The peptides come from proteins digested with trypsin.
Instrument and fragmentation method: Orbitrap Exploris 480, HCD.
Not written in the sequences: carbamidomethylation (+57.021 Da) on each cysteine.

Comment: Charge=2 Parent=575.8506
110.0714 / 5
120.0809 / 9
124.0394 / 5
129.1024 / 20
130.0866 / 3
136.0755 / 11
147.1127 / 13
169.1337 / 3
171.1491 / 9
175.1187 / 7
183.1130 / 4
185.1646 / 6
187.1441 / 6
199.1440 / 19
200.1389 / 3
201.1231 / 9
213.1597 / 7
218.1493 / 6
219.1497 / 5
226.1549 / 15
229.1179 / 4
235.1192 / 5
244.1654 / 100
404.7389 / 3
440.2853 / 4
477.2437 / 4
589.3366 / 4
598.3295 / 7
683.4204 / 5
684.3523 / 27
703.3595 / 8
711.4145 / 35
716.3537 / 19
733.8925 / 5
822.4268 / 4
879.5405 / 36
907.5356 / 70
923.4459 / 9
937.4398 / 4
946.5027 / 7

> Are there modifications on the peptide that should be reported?
No modification to report.

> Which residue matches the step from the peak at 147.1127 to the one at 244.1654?
The spacing of 97.0527 matches proline (P), whose residue mass is 97.0528.

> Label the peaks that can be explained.
129.10 y1-H2O | 130.09 y1-NH3 | 147.11 y1 | 226.15 y2-H2O | 244.17 y2 | 404.74 b8++ | 440.29 y4 | 598.33 b6 | 683.42 a7 | 711.41 b7 | 879.54 a9 | 907.54 b9

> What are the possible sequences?
RLEAAGLPVPK (confident)

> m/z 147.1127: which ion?
Peak m/z 147.1127 -> y1: the last residue (K), charge 1+.

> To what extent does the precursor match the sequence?
-0.3 ppm, based on a calculated m/z of 575.8508.

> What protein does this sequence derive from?
Glycerol phosphatase (RL1988, Q1MHT0, Rhizobium johnstonii), residues 122 to 132; number of other genes with the same peptide: 4.